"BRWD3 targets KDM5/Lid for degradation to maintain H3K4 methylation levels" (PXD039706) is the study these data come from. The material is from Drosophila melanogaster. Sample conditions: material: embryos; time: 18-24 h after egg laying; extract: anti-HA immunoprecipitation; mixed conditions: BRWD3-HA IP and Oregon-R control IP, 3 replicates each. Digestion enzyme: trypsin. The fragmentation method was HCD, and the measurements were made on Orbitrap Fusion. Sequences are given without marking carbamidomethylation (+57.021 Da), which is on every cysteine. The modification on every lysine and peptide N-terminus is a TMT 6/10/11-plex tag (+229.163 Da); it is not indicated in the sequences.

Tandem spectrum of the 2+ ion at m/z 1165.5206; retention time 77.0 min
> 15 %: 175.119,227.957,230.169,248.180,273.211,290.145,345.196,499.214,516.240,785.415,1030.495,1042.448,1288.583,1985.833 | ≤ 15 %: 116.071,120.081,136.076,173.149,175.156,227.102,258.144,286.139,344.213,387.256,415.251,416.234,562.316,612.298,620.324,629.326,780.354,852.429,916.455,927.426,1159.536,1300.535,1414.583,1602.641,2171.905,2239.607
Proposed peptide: N(+0.98)AFGCFDEENMGVLPEDR, firm, 98%
Modifications: deamidation on N1
Theoretical neutral mass: 2329.0194 Da
Intensity explained: 75%
Observed mass: 2329.027 Da
Order not fixed by the main ion series: F3-G4, P15-E16
Ions assigned:
175.119  y1
290.145  y2
516.240  y4
629.326  y5
785.415  y7
916.455  y8
1030.495  y9
1159.536  y10
1288.583  y11
1985.833  y17
345.196  b1
416.234  b2
620.324  b4
780.354  b5
927.426  b6
1042.448  b7
1300.535  b9
1414.583  b10
1602.641  b12
499.214  y4-17
612.298  y5-17
227.102  internal-PE
120.081  Imm-F
230.169  whole tag